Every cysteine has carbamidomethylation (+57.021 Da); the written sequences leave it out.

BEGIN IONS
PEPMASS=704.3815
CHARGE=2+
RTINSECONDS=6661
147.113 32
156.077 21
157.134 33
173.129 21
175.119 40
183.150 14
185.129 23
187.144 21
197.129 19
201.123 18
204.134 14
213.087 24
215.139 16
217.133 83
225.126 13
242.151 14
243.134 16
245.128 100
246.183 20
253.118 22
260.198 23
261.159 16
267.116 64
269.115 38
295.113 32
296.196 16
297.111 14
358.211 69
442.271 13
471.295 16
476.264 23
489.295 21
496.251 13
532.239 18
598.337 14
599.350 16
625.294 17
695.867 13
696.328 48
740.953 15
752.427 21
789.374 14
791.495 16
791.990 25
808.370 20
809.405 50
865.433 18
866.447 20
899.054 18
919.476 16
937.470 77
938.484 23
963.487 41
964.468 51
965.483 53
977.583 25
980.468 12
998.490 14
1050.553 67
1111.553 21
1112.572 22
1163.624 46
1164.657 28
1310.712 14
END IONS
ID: MQHRKQQLPNK
Reliability: 0.75
Neutral mass: 1406.748 Da
Annotated peaks:
147.113	y1
261.159	y2
358.211	y3
471.295	y4
599.350	y5
695.867	precursor-NH3(2+)
809.405	b6
919.476	b7-H2O
937.470	b7
1050.553	b8

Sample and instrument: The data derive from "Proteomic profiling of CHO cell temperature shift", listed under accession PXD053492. Derived from Cricetulus griseus. The sample: strain: CHO-K1 (monoclonal antibody producing); material: cells; medium: SFM-II; treatment: temperature shift to 31 °C. Digestion: trypsin. MS2 spectra: HCD, acquired on Orbitrap Eclipse.